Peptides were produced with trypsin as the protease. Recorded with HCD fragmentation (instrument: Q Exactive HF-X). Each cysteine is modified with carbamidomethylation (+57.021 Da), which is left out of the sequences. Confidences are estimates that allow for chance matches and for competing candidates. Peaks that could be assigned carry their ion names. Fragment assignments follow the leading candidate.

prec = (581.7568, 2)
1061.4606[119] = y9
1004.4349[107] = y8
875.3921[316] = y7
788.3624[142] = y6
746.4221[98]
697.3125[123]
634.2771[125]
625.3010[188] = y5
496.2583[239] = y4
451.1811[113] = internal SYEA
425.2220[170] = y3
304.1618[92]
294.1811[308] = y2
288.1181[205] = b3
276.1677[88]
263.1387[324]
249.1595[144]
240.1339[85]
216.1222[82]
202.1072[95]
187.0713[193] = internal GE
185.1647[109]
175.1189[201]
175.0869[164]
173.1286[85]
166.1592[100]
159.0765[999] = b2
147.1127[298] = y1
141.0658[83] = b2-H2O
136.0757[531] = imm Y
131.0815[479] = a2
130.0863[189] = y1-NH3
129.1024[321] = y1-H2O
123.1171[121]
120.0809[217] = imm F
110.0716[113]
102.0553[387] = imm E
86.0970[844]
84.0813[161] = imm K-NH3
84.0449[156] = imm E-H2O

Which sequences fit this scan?
TGESYEAMFK [very strong, 99%]

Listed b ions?
b2 and b3.

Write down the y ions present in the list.
y1, y2, y3, y4, y5, y6, y7, y8 and y9.